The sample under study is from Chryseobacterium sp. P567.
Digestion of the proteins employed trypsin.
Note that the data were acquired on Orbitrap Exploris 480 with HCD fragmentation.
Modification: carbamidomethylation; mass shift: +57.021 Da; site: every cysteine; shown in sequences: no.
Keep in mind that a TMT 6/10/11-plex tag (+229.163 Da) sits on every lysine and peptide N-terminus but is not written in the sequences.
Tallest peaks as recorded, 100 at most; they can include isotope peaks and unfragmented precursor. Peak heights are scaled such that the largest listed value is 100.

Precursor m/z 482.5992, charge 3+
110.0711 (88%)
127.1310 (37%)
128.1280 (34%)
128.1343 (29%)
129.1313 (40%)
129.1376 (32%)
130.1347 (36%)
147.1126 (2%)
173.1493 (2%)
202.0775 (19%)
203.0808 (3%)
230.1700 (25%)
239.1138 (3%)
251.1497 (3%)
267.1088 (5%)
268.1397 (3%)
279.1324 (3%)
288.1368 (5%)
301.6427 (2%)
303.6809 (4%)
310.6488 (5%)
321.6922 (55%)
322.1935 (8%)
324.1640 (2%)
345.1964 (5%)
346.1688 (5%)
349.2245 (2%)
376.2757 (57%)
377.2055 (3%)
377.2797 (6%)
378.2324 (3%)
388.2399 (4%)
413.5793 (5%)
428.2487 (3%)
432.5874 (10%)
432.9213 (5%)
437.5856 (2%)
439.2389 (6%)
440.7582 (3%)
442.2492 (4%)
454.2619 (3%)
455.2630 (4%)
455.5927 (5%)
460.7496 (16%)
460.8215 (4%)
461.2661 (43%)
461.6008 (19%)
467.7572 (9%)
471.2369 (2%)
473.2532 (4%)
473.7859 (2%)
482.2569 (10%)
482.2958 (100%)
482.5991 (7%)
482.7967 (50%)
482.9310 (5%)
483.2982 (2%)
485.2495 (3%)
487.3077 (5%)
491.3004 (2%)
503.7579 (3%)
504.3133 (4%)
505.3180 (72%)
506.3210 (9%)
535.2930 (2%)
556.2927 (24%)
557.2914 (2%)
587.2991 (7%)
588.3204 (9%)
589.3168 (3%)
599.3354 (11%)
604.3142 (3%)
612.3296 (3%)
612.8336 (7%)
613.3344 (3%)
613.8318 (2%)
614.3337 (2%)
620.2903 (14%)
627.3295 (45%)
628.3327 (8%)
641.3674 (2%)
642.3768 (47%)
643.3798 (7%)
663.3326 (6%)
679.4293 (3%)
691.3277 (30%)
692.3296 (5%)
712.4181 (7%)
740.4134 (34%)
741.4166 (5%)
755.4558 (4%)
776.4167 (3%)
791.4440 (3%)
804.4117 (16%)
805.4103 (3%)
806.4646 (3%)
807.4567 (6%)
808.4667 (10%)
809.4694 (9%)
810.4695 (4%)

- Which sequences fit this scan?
  1. M[+15.9949]ENALHEK (prob. 99%)

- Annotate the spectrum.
  376.2757 -> y1 | 505.3180 -> y2 | 642.3768 -> y3 | 321.6922 -> y3²⁺ | 755.4558 -> y4 | 378.2324 -> y4²⁺ | 535.2930 -> y7²⁺ | 377.2055 -> b1 | 620.2903 -> b3 | 691.3277 -> b4 | 804.4117 -> b5 | 471.2369 -> b6²⁺ | 487.3077 -> y2-H2O | 442.2492 -> b2-CH4SO | 556.2927 -> b3-CH4SO | 627.3295 -> b4-CH4SO | 740.4134 -> b5-CH4SO | 663.3326 -> a4 | 776.4167 -> a5 | 461.2661 -> precursor-CH4SO³⁺ | 482.5991 -> precursor³⁺ | 239.1138 -> internal HE-CO | 251.1497 -> internal LH | 267.1088 -> internal HE | 110.0711 -> H immonium | 230.1700 -> cleaved tag | 127.1310 -> tag reporter | 128.1280 -> tag reporter | 128.1343 -> tag reporter | 129.1313 -> tag reporter | 129.1376 -> tag reporter | 130.1347 -> tag reporter | 322.1935 -> y3²⁺ iso1 | 377.2797 -> y1 iso1 | 461.6008 -> precursor-CH4SO³⁺ iso1 | 482.9310 -> precursor³⁺ iso1 | 506.3210 -> y2 iso1 | 557.2914 -> b3-CH4SO iso1 | 628.3327 -> b4-CH4SO iso1 | 643.3798 -> y3 iso1 | 692.3296 -> b4 iso1 | 741.4166 -> b5-CH4SO iso1 | 805.4103 -> b5 iso1

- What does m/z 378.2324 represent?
  The signal at m/z 378.2324 corresponds to y4²⁺, namely the last 4 residues (LHEK), charge 2+.

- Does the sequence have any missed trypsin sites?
  No site was missed.

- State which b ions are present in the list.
  b1, b3, b4, b5 and b6.